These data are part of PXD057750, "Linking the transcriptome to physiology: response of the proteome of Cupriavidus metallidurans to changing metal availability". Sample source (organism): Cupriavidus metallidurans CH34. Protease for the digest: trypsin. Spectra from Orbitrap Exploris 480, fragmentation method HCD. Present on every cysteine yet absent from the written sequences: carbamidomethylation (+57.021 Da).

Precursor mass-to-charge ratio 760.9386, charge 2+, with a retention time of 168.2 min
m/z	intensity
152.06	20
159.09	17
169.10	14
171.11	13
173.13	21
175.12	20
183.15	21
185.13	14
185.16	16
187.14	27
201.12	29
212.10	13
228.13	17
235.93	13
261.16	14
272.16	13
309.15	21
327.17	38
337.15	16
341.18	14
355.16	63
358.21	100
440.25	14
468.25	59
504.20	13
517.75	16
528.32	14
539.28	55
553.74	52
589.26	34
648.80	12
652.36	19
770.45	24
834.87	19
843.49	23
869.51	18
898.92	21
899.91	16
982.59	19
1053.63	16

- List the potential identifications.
  [-17.0265]-QGSVLALVLEGLPNK
Confidence in the match: very high, 99%

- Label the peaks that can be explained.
  171.11 internal-GL; 185.13 internal-LA; 212.10 internal-PN; 261.16 y(2); 327.17 a(4); 337.15 b(4)-H2O; 341.18 y(3)-NH3; 355.16 b(4); 358.21 y(3); 440.25 a(5); 468.25 b(5); 528.32 y(5); 539.28 b(6); 652.36 b(7); 770.45 y(7); 869.51 y(8); 982.59 y(9); 1053.63 y(10)

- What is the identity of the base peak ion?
  Identity of m/z 358.21: y(3) - the last 3 residues (PNK), charge 1+.

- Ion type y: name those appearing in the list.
  y2, y3, y5, y7, y8, y9 and y10.

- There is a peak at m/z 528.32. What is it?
  m/z: 528.32 | Ion: y(5) | Description: the last 5 residues (GLPNK), charge 1+

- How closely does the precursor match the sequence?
  The theoretical m/z is 760.9378, which gives an error of +1.1 ppm.